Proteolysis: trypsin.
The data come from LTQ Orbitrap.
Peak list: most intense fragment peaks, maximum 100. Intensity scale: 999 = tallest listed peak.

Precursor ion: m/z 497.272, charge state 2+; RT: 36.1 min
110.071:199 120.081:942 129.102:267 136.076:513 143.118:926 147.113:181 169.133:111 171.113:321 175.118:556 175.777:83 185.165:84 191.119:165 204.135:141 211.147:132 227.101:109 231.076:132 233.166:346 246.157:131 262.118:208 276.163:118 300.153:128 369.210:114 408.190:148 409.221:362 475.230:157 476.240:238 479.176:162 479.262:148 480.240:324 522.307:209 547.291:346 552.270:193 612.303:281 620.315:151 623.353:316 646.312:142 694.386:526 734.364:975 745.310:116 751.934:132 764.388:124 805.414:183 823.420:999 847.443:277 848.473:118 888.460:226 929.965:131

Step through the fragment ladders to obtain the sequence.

Converting the precursor at m/z 497.272 (2+) to neutral mass gives 992.529 Da.

With water plus a proton (19.018) as the starting point, the y ladder from the C-terminus reads:
y1 175.118: +156.100 = R
y2 246.157: +71.039 = A
y3 409.221: +163.064 = Y
y4 522.307: +113.086 = L/I
y5 623.353: +101.046 = T
y6 694.386: +71.033 = A
y7 823.420: +129.034 = E
Between the last y ion and the whole peptide (MH+): 170.12 = a gap consistent with A + V, or G + L/I

The b series is read from the N-terminus and starts from a proton (1.007):
b2 171.113: +170.106 = a gap consistent with A + V, or G + L/I
b3 300.153: +129.040 = E

These steps get as far as [170.106]EATLYAR, leaving the gaps open. L stands for leucine or isoleucine, which have the same mass.

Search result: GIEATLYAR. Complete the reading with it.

GI accounts for the 170.106 gap (calc. 170.106).
The whole peptide comes to 992.529 Da, against 992.529 measured.

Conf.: secure, 99%
Fragment matches: y7+ = 823.420; a2+ = 143.118; y1+ = 175.118; y6+ = 694.386; immonium Y = 136.076; y3+ = 409.221; b2+ = 171.113; y5+ = 623.353; y4+ = 522.307; y7-H2O+ = 805.414; y2+ = 246.157; b3+ = 300.153